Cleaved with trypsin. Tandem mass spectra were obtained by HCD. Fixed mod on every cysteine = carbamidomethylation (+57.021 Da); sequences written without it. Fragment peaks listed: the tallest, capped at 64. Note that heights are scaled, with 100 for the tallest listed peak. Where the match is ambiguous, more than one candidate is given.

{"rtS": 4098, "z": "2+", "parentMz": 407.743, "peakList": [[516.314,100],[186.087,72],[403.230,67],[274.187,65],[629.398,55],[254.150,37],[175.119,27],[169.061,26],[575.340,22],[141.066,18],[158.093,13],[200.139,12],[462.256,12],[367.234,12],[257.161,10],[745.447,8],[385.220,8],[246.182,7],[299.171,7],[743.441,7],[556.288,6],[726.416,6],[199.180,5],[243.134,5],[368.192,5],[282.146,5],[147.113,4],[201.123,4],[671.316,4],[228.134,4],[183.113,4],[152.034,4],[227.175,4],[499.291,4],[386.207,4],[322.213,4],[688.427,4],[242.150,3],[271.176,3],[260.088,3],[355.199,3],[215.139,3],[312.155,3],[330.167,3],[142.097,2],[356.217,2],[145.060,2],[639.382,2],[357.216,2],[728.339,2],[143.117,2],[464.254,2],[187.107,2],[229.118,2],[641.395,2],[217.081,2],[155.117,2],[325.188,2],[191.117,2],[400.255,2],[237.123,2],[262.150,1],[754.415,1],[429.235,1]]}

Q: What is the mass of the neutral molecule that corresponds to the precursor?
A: (m/z − 1.00728) × 2 = 813.471 Da.

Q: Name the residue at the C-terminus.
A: Residue: arginine (R).

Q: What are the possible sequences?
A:
* ANILEVR 99%

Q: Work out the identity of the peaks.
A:
m/z 516.314: y4
m/z 186.087: b2
m/z 403.230: y3
m/z 274.187: y2
m/z 629.398: y5
m/z 175.119: y1
m/z 169.061: b2-NH3
m/z 158.093: a2
m/z 200.139: int(NI-CO)
m/z 257.161: y2-NH3
m/z 385.220: y3-H2O
m/z 299.171: b3
m/z 743.441: y6
m/z 726.416: y6-NH3
m/z 199.180: int(IL-CO)
m/z 243.134: int(LE)
m/z 282.146: b3-NH3
m/z 201.123: int(EV-CO)
m/z 228.134: int(NI)
m/z 227.175: int(IL)
m/z 499.291: y4-NH3
m/z 386.207: y3-NH3
m/z 271.176: a3
m/z 215.139: int(LE-CO)
m/z 356.217: int(ILE)
m/z 229.118: int(EV)

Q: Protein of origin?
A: Threonine ammonia-lyase (AZI86_17625, A0A150WEK5, Bdellovibrio bacteriovorus), residues 359 to 365 (shared; other genes: 3).

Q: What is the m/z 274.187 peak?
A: m/z 274.187 is identified as y2, representing the last 2 residues (VR), charge 1+.

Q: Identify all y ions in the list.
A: y1, y2, y3, y4, y5 and y6.

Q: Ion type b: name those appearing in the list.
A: b2 and b3.